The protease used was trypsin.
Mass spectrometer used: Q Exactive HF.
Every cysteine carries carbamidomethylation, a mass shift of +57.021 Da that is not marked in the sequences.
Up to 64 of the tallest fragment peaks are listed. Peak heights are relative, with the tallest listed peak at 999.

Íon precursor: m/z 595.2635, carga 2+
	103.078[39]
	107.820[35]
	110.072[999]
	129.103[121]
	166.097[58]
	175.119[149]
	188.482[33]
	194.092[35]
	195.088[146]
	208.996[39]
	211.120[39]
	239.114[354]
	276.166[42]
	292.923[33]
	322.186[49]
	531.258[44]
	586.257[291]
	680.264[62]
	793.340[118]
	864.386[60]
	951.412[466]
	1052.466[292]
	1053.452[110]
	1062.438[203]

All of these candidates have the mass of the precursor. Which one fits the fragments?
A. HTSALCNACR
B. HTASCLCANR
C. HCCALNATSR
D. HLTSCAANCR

The answer is A.

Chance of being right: 99%
Labelled peaks:
m/z 110.072: imm. H
m/z 175.119: y1
m/z 211.120: a2
m/z 239.114: b2
m/z 586.257: p-18^2
m/z 680.264: y5
m/z 793.340: y6
m/z 864.386: y7
m/z 951.412: y8
m/z 1052.466: y9